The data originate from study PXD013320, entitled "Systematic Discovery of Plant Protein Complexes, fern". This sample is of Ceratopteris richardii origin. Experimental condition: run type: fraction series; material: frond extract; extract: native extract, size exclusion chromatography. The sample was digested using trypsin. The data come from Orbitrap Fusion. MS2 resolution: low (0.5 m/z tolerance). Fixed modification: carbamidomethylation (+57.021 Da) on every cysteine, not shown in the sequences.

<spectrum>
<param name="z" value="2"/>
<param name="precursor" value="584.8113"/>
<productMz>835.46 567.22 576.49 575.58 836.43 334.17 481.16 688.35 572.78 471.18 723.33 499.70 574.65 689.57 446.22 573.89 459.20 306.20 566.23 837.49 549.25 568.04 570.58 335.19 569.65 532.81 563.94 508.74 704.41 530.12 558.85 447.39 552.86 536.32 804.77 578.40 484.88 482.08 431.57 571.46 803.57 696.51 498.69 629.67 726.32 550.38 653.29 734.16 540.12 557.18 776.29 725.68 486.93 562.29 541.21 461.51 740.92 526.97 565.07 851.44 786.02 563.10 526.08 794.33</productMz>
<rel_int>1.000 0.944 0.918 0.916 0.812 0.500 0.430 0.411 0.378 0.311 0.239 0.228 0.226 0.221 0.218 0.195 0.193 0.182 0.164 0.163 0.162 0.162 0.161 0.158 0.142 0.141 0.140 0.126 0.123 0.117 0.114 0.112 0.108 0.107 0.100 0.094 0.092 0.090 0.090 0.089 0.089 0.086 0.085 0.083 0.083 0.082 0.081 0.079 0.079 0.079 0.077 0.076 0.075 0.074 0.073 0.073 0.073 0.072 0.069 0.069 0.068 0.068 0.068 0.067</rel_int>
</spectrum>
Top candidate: FWFLETVAR (highly likely)
Molecular formula: C58H81N13O13; Theoretical neutral mass: 1167.6077 Da; Precursor error: +0.3 ppm; Backbone bonds with an ion: 3 of 8; Species: Ceratopteris richardii; Neutral mass: 1167.608 Da; Order not fixed by the main ion series: F1-W2, L4-E5, T6-R9
Marked peaks: 306.20 (a2+), 334.17 (b2+), 446.22 (y4+), 481.16 (b3+), 482.08 (b3+ isotope), 575.58 (parent-H2O++), 688.35 (y6+), 723.33 (b5+), 835.46 (y7+)